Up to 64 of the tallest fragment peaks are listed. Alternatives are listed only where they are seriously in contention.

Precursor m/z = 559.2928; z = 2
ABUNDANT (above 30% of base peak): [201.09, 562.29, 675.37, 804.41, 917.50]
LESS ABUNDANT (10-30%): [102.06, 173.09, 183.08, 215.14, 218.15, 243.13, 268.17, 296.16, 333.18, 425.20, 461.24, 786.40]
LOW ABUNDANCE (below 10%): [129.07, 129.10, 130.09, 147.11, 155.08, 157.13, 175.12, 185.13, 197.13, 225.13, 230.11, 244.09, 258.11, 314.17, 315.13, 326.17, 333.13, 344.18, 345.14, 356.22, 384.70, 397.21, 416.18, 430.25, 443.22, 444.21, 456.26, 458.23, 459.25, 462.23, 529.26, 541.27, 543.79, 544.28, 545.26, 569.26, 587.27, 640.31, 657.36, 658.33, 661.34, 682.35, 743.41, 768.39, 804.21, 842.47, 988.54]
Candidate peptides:
1) EAIELTQDAK (prob. 99%)
Chemical formula: C47H80N12O19 | Monoisotopic mass: 1116.5663 Da | Precursor mass error: +4.3 ppm | Precursor neutral mass: 1116.571 Da | Residues whose order the peaks leave open: none
Annotated peaks:
804.41  y7
675.37  y6
562.29  y5
201.09  b2
917.50  y8
786.40  y7-18
243.13  internal IE
173.09  a2
296.16  b3-18
218.15  y2
333.18  y3
102.06  a1
461.24  y4
425.20  b4-18
215.14  internal LT
183.08  b2-18
314.17  b3
444.21  y4-17
443.22  b4
147.11  y1
345.14  internal TQD
157.13  internal AI-28
129.10  y1-18
230.11  internal TQ
458.23  internal LTQD
657.36  y6-18
416.18  internal TQDA
988.54  y9
544.28  y5-18
197.13  internal LT-18
459.25  y8^2+
244.09  internal QD
545.26  y5-17
130.09  y1-17
326.17  internal ELT-18
344.18  internal ELT
185.13  internal AI
225.13  internal IE-18
356.22  internal IEL
315.13  internal QDA

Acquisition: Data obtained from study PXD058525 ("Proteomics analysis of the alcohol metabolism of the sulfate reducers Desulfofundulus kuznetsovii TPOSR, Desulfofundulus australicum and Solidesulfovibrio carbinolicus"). The sample: material: cells; genotype: wild type; treatment: electron donor: methanol; dose: 20 mM; medium: sulfate basal medium with cobalt and vitamin B12; time: mid-exponential phase. Digestion was done with trypsin. The spectra come from Orbitrap Exploris 480, and fragmentation was by HCD.